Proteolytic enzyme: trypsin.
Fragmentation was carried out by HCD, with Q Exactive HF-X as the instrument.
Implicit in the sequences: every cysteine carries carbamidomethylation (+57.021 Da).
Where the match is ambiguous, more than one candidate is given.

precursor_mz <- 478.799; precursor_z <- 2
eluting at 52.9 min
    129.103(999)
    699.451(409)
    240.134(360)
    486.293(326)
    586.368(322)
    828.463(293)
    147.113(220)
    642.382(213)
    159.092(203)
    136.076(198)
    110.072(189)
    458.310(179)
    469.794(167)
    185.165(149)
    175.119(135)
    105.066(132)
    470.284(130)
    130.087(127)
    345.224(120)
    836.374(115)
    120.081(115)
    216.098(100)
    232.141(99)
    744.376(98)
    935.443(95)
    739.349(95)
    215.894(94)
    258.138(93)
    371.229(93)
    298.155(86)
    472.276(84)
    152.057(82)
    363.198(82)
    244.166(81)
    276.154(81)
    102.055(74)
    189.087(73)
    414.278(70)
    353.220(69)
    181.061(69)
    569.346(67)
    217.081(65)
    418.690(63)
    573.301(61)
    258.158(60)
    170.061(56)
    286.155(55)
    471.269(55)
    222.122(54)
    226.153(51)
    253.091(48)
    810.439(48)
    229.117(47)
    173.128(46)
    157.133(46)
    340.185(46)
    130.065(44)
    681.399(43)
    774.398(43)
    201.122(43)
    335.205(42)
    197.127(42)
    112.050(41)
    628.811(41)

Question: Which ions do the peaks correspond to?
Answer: 102.055: a1 | 175.119: y1 | 232.141: y2 | 240.134: b2-H2O | 345.224: y3 | 353.220: b3-H2O | 371.229: b3 | 414.278: y7(2+) | 458.310: y4 | 469.794: p-H2O(2+) | 470.284: p-NH3(2+) | 569.346: y5-NH3 | 586.368: y5 | 699.451: y6

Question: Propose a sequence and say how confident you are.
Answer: EKIQLLGR
Confidence in the match: 99%
Probable co-eluting peptide: KWGVPIEK, 2+, precursor 478.78. Ions: 147.113: y1 | 276.154: y2 | 471.269: b4 | 486.293: y4 | 642.382: y6 | 828.463: y7